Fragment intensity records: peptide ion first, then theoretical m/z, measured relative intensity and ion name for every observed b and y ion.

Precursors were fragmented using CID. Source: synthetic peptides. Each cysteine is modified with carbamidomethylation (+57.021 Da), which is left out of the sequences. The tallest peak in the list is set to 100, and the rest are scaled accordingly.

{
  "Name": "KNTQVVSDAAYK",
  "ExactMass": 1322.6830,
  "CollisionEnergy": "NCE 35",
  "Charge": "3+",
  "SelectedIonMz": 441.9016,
  "mzs": [147.113, 236.629, 284.142, 286.164, 310.176, 327.658, 335.698, 344.193, 377.193, 379.214, 381.213, 426.727, 452.250, 472.251, 490.756, 507.764, 541.280, 567.277, 571.320, 589.296, 598.301, 654.309, 670.388, 753.378, 852.446],
  "intensities": [2, 3, 1, 17, 3, 14, 79, 1, 20, 15, 5, 5, 5, 25, 2, 3, 2, 14, 66, 4, 2, 100, 8, 19, 1],
  "annotation": ["y1", "b4^2", "y5^2", "b5^2", "y2", "y6^2", "b6^2", "b3", "y7^2", "b7^2", "y3", "y8^2", "y4", "b4", "y9^2", "b10^2", "y10^2", "y5", "b5", "b11^2", "y11^2", "y6", "b6", "y7", "y8"]
}

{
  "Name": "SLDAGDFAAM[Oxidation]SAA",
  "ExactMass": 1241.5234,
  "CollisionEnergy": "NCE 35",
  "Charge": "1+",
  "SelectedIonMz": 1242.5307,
  "mzs": [466.197, 537.234, 559.236, 684.302, 706.304, 777.341, 848.378, 856.351, 995.414, 1082.446, 1153.483, 1155.499],
  "intensities": [2, 4, 2, 5, 5, 11, 2, 8, 5, 61, 100, 3],
  "annotation": ["y5", "y6", "b6", "y7", "b7", "b8", "b9", "y9", "b10", "b11", "b12", "y12"]
}

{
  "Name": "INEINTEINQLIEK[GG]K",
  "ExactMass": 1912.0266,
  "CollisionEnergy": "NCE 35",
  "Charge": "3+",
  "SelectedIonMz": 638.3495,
  "mzs": [228.134, 357.177, 372.734, 389.251, 436.764, 470.261, 518.293, 550.327, 584.304, 614.848, 631.377, 685.352, 722.394, 744.461, 778.936, 814.394, 843.457, 872.520, 883.968, 900.479, 927.478, 986.563, 1041.521, 1099.647, 1169.580, 1282.664],
  "intensities": [8, 19, 4, 34, 2, 7, 28, 8, 5, 2, 4, 4, 40, 28, 48, 10, 100, 7, 4, 49, 6, 10, 1, 4, 8, 2],
  "annotation": ["b2", "b3", "y5^2", "y2", "y6^2", "b4", "y3", "y8^2", "b5", "y9^2", "y4", "b6", "y11^2", "y5", "y12^2", "b7", "y13^2", "y6", "b14^2", "y14^2", "b8", "y7", "b9", "y8", "b10", "b11"]
}

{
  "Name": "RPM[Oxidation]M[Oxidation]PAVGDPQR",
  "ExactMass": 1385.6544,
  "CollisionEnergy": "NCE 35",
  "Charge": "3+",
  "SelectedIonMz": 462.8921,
  "mzs": [175.119, 201.102, 254.161, 274.620, 286.643, 323.146, 336.177, 358.665, 400.230, 401.197, 408.199, 420.222, 436.710, 494.223, 515.257, 542.749, 548.232, 567.258, 572.279, 606.779, 645.285, 671.347, 716.322, 815.390],
  "intensities": [1, 3, 3, 6, 2, 14, 9, 58, 10, 5, 100, 5, 11, 8, 6, 1, 8, 5, 64, 2, 2, 45, 9, 1],
  "annotation": ["y1", "b3^2", "b2", "b4^2", "y5^2", "b5^2", "y6^2", "b6^2", "y3", "b3", "b7^2", "y8^2", "b8^2", "b9^2", "y4", "b10^2", "b4", "y10^2", "y5", "b11^2", "b5", "y6", "b6", "b7"]
}

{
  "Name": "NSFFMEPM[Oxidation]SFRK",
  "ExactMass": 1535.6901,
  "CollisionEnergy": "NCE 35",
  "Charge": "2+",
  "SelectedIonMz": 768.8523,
  "mzs": [303.214, 349.151, 391.205, 450.282, 496.219, 521.246, 537.314, 594.781, 627.260, 668.315, 684.350, 695.800, 711.831, 756.302, 781.403, 910.445, 1000.390, 1041.486, 1188.554, 1234.491, 1335.622, 1390.592],
  "intensities": [6, 41, 4, 4, 14, 6, 9, 27, 8, 49, 5, 4, 18, 15, 100, 50, 3, 55, 36, 1, 4, 6],
  "annotation": ["y2", "b3", "y6^2", "y3", "b4", "y8^2", "y4", "y9^2", "b5", "y10^2", "y5", "b11^2", "y11^2", "b6", "y6", "y7", "b8", "y8", "y9", "b10", "y10", "b11"]
}

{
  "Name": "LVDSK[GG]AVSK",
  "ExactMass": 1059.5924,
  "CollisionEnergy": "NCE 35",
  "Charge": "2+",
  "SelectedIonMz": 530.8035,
  "mzs": [213.160, 234.145, 328.187, 329.182, 333.213, 367.214, 404.250, 415.219, 424.727, 457.751, 474.261, 646.388, 657.357, 728.394, 733.420, 827.462, 848.447, 914.494, 947.516],
  "intensities": [19, 12, 7, 1, 5, 2, 12, 5, 17, 2, 17, 7, 6, 5, 15, 19, 100, 9, 4],
  "annotation": ["b2", "y2", "b3", "b5^2", "y3", "y6^2", "y4", "b4", "y7^2", "b8^2", "y8^2", "y5", "b5", "b6", "y6", "b7", "y7", "b8", "y8"]
}

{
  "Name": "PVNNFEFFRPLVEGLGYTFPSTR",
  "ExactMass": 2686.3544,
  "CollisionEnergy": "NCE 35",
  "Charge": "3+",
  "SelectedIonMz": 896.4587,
  "mzs": [311.171, 363.199, 425.214, 460.251, 464.730, 521.272, 549.783, 572.283, 576.285, 607.320, 614.304, 624.812, 663.838, 681.354, 701.325, 708.367, 720.380, 730.888, 768.906, 795.409, 823.920, 846.957, 848.394, 871.431, 880.462, 908.973, 920.491, 928.452, 990.504, 994.025, 995.462, 1041.028, 1041.536, 1058.547, 1098.558, 1114.562, 1132.081, 1151.563, 1163.089, 1189.102, 1206.605, 1227.600, 1246.124, 1248.616, 1257.129, 1326.669, 1361.700, 1460.769, 1536.806, 1589.811, 1646.833],
  "intensities": [6, 2, 5, 17, 2, 1, 2, 7, 10, 21, 3, 3, 2, 12, 8, 35, 3, 11, 9, 28, 17, 18, 8, 29, 36, 8, 31, 52, 16, 50, 23, 6, 24, 63, 21, 11, 31, 20, 1, 22, 3, 11, 100, 6, 1, 3, 2, 2, 5, 3, 1],
  "annotation": ["b3", "y3", "b4", "y4", "y8^2", "y9^2", "y10^2", "b5", "b9^2", "y5", "y11^2", "b10^2", "y12^2", "b11^2", "b6", "y6", "y13^2", "b12^2", "y14^2", "b13^2", "b14^2", "y15^2", "b7", "y7", "b15^2", "b16^2", "y16^2", "y8", "b17^2", "y17^2", "b8", "b18^2", "y9", "y18^2", "y10", "b19^2", "y19^2", "b9", "b20^2", "y20^2", "b21^2", "y11", "y21^2", "b10", "b22^2", "y12", "b11", "b12", "y14", "b13", "b14"]
}

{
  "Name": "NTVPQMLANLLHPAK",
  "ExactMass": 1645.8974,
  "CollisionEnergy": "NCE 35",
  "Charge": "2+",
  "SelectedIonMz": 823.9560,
  "mzs": [315.166, 452.262, 540.278, 554.321, 565.346, 618.350, 666.858, 671.318, 678.430, 715.385, 716.411, 750.903, 766.935, 784.402, 792.473, 863.510, 969.482, 976.594, 1082.566, 1107.634, 1195.650, 1235.693, 1332.709, 1500.799],
  "intensities": [14, 7, 1, 6, 4, 6, 100, 2, 4, 2, 17, 4, 7, 5, 18, 7, 2, 6, 2, 5, 4, 2, 54, 2],
  "annotation": ["b3", "y4", "b5", "y10^2", "y5", "y11^2", "b12^2", "b6", "y6", "b13^2", "y13^2", "b14^2", "y14^2", "b7", "y7", "y8", "b9", "y9", "b10", "y10", "b11", "y11", "b12", "b14"]
}

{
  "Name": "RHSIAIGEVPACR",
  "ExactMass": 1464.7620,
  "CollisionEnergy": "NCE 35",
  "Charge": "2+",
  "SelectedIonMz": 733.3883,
  "mzs": [294.167, 335.150, 339.706, 368.217, 381.199, 406.187, 432.738, 451.232, 482.272, 486.750, 494.283, 503.239, 530.799, 543.292, 565.320, 566.317, 586.808, 602.308, 646.332, 655.338, 678.405, 735.426, 788.372, 864.469, 901.456, 963.537, 972.493, 1060.590, 1085.577, 1131.627, 1172.609, 1291.658, 1309.668],
  "intensities": [4, 4, 1, 1, 2, 1, 3, 1, 5, 10, 5, 28, 2, 1, 8, 4, 5, 89, 14, 14, 22, 1, 23, 100, 13, 69, 20, 1, 13, 11, 33, 12, 50],
  "annotation": ["b2", "y2", "b6^2", "b7^2", "b3", "y3", "b8^2", "y8^2", "b9^2", "y9^2", "b4", "y4", "b10^2", "y10^2", "b5", "b11^2", "y11^2", "y5", "b12^2", "y12^2", "b6", "b7", "y7", "b8", "y8", "b9", "y9", "b10", "y10", "b11", "y11", "b12", "y12"]
}

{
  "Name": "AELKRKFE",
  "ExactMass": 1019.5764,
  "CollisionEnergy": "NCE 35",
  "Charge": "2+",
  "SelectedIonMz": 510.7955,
  "mzs": [201.087, 295.129, 354.214, 363.735, 410.756, 423.224, 437.269, 475.277, 579.325, 598.367, 707.420, 726.462, 820.504, 873.531],
  "intensities": [8, 6, 3, 9, 100, 9, 30, 5, 10, 3, 13, 11, 10, 3],
  "annotation": ["b2", "y2", "y5^2", "b6^2", "y6^2", "y3", "b7^2", "y7^2", "y4", "b5", "y5", "b6", "y6", "b7"]
}

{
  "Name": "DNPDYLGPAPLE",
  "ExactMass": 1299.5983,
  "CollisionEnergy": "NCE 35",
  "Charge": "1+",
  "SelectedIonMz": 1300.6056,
  "mzs": [429.234, 526.287, 583.309, 605.220, 696.393, 718.304, 775.326, 859.456, 872.378, 943.416, 1040.468, 1071.536, 1153.552, 1185.579],
  "intensities": [2, 31, 97, 2, 52, 11, 6, 14, 2, 96, 4, 95, 100, 4],
  "annotation": ["y4", "y5", "y6", "b5", "y7", "b6", "b7", "y8", "b8", "b9", "b10", "y10", "b11", "y11"]
}